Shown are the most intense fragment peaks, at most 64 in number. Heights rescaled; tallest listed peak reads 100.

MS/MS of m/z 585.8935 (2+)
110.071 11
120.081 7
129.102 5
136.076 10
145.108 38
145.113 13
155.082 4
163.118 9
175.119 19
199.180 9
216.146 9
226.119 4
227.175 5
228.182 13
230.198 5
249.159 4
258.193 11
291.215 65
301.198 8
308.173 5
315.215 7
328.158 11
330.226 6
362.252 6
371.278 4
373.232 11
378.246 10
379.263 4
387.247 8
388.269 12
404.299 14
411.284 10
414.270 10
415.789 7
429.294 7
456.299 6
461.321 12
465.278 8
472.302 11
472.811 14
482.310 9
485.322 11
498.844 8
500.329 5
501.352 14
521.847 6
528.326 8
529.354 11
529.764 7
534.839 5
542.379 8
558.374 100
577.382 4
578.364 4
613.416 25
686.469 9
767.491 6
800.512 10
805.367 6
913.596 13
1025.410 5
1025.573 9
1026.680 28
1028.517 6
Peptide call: (itraq4)-LLELLPGK(itraq4) (prob. 0.60) or (itraq4)-LLELPLGK(itraq4) (prob. 0.15)
The order of two neighbouring residues is in doubt.
Precursor neutral mass: 1169.772 Da
Annotated peaks (best match): y4+ 558.374, y1+ 291.215, b4+ 613.416, y7+ 913.596, b1+ 258.193, y6+ 800.512, b3-H2O+ 482.310, y2-H2O+ 330.226, b3+ 500.329, a1+ 230.198, b2+ 371.278, prec-NH3++ 577.382

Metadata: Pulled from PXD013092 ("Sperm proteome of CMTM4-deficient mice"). The sample is from Mus musculus. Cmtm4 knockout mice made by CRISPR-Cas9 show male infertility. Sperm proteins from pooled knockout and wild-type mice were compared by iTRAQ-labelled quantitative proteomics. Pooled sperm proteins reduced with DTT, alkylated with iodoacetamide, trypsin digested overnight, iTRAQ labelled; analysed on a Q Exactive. Recorded for this sample: material: sperm; itraq mix: Cmtm4 knockout and wild type. Proteolysis: trypsin. What were the spectra measured on? Q Exactive.